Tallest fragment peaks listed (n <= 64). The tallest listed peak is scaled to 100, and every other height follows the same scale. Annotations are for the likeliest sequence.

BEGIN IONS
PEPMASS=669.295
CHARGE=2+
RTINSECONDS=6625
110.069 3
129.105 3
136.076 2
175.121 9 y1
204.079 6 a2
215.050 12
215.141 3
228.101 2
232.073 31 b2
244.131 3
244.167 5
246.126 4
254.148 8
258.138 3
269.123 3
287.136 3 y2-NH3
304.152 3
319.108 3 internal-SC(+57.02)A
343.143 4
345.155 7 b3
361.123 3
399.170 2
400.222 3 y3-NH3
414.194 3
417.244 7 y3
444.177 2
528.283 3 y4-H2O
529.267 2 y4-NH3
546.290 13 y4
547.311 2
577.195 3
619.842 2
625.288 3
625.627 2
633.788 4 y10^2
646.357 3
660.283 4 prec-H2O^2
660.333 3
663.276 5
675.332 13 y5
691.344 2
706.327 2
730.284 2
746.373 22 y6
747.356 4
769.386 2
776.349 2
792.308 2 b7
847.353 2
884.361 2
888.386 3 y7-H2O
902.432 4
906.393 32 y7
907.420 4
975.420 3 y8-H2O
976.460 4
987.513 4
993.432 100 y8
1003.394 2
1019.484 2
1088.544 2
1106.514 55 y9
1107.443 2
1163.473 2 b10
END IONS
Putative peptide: AC(+57.02)ISC(+57.02)AEELER
ID confidence: firm
Mods: carbamidomethylation on C2 and carbamidomethylation on C5
Formula: C52H88N16O21S2
Monoisotopic mass: 1336.5751 Da
Explained intensity: 71%
Backbone bonds with an ion: 9 of 10
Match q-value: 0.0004
Neutral mass: 1336.575 Da
Cleavage: one end was not made by the enzyme

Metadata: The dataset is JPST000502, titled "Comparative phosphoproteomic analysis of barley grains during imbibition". Conditions of this sample: organism: Hordeum vulgare; strain: Golden Promise; material: embryo; extract: phosphopeptide enrichment (HAMMOC, titania). The digest was prepared with trypsin. Measured on TripleTOF 5600.